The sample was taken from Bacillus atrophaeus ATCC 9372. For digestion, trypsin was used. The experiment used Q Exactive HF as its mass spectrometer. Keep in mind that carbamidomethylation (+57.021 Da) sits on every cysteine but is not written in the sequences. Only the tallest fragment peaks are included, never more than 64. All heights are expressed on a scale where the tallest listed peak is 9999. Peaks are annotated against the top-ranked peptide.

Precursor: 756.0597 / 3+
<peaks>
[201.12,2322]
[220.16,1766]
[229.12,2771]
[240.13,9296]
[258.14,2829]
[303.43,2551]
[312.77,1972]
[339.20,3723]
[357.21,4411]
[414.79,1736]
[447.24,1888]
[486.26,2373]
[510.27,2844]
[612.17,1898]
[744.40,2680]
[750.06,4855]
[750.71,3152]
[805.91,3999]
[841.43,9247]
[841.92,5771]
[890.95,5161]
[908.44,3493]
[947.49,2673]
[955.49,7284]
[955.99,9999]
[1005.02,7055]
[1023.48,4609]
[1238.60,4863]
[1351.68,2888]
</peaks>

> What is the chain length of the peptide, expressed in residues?
21 residues.

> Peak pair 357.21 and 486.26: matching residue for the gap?
The observed gap, 129.05, agrees with the residue mass of glutamate (E), 129.04.

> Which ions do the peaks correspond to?
internal LS 201.12
internal VE 229.12
b2-H2O 240.13
b2 258.14
b3-H2O 339.20
b3 357.21
b4 486.26
y4 510.27
p-H2O³⁺ 750.06
y15²⁺ 805.91
y16²⁺ 841.43
y17²⁺ 890.95
y8 908.44
y18²⁺ 955.49
b19-H2O²⁺ 955.99
y19²⁺ 1005.02
y9 1023.48
y11 1238.60
y12 1351.68

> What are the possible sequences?
EKVEVASATLSKDGQNVTAYR, 0.99

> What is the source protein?
Phage protein (BATR1942_03660, A0ABN3ZBW3), residues 4 to 24.